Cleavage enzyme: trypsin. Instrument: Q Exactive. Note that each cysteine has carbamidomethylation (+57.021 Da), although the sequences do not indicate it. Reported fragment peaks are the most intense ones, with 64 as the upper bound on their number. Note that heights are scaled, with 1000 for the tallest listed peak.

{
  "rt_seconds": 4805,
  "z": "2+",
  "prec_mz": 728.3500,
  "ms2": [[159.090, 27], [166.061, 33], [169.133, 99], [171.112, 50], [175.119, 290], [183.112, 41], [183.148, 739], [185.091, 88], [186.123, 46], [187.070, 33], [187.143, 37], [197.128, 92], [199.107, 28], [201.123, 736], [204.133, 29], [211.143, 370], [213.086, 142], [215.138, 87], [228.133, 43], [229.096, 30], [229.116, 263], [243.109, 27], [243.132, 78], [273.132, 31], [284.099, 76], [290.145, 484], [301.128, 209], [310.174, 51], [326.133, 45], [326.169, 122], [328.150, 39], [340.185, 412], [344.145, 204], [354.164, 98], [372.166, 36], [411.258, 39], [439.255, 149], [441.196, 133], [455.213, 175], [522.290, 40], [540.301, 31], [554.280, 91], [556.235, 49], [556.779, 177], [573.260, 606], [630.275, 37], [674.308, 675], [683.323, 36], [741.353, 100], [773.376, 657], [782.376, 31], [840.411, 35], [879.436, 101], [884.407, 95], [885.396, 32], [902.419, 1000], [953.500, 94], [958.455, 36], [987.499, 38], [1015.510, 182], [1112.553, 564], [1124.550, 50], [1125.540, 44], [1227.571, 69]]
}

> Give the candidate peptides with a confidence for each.
1. DLDPIEVTPADDR [99%]

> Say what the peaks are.
171.11: int. TP-CO
175.12: y1
183.15: int. PI-CO
185.09: int. DP-CO
187.07: int. AD
199.11: int. TP
201.12: a2
211.14: int. PI
213.09: int. DP
215.14: int. IE-CO
229.12: b2
243.13: int. IE
290.15: y2
326.13: b3-H2O
326.17: int. LDP
340.19: int. PIE
344.15: b3
439.26: int. LDPI
441.20: b4
455.21: int. DPIE
540.30: int. PIEVT
554.28: b5
556.24: y5-NH3
556.78: y10 2+
573.26: y5
674.31: y6
683.32: b6
773.38: y7
884.41: y8-H2O
885.40: y8-NH3
902.42: y8
1015.51: y9
1112.55: y10
1227.57: y11

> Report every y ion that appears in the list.
y1, y2, y5, y6, y7, y8, y9, y10 and y11.

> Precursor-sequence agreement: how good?
The theoretical m/z is 728.3517, which gives an error of -2.4 ppm.